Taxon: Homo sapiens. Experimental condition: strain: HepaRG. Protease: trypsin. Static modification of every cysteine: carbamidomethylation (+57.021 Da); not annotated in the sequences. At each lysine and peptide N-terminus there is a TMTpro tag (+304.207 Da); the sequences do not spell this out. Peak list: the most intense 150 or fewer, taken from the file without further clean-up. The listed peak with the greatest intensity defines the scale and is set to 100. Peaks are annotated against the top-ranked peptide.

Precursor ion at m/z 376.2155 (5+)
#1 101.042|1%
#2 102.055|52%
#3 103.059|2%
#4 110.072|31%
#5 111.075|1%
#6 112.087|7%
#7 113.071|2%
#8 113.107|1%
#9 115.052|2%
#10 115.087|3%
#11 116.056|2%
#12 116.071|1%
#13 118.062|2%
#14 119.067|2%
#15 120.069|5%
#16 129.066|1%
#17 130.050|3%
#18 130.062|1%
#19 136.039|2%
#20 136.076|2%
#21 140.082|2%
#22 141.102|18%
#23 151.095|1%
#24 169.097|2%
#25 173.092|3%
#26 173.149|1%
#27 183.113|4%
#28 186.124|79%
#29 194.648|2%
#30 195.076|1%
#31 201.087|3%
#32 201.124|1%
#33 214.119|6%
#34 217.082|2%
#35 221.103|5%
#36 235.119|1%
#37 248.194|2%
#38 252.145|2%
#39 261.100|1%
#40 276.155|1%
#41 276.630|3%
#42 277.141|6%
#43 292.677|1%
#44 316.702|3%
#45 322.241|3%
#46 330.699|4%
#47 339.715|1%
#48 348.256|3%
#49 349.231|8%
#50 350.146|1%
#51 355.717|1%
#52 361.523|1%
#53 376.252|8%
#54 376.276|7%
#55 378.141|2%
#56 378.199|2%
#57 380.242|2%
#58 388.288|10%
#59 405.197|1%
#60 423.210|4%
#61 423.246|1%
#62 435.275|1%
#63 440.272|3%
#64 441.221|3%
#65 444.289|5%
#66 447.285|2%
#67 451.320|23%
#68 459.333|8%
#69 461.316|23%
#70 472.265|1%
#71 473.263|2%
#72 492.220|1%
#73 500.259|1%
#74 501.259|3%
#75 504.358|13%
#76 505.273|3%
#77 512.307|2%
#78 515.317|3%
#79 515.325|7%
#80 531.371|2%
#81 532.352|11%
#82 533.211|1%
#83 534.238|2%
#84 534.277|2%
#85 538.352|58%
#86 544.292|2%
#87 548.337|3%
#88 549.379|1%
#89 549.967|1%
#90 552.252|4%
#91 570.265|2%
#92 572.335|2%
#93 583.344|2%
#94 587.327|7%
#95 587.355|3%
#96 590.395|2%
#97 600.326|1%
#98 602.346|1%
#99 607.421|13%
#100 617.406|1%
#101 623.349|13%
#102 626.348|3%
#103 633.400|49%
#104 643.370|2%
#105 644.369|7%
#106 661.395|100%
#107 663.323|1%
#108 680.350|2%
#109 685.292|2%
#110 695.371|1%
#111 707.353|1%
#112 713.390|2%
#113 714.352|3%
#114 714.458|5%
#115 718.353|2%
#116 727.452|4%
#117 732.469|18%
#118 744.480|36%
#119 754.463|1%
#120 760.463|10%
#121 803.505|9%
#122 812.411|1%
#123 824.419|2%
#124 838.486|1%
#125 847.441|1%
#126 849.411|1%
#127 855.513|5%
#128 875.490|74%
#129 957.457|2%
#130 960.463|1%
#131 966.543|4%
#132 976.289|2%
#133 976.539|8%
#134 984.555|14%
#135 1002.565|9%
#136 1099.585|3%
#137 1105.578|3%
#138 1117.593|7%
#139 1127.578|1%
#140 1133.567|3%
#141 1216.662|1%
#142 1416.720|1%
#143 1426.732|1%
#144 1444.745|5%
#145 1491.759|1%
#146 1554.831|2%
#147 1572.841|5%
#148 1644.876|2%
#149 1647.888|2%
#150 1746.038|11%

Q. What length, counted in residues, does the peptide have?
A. Peptide length = 10 residues.

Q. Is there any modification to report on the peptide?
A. No.

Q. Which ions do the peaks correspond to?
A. immonium E = 102.055, immonium E M+1 = 103.059, immonium H = 110.072, immonium H M+1 = 111.075, immonium R-NH3 = 112.087, int. AE-CO = 173.092, int. AE = 201.087, int. EHR-H2O = 405.197, int. EHR = 423.210, y1 = 451.320, b1 = 461.316, a2 = 504.358, b2-NH3 = 515.325, b2 = 532.352, int. EEHR = 552.252, y2-NH3 = 590.395, y7-NH3++ = 600.326, y2 = 607.421, a3 = 633.400, b3-NH3 = 644.369, b3 = 661.395, y3-NH3 = 727.452, a4 = 732.469, y3 = 744.480, b4 = 760.463, y4-H2O = 855.513, b5 = 875.490, y5-H2O = 984.555, y5 = 1002.565, y6-H2O = 1099.585, a7 = 1105.578, y6 = 1117.593, b7 = 1133.567, y7 = 1216.662, b9 = 1426.732

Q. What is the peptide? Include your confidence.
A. RAEVDEEHRK, 99%

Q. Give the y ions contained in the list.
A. y1, y2, y3, y5, y6 and y7.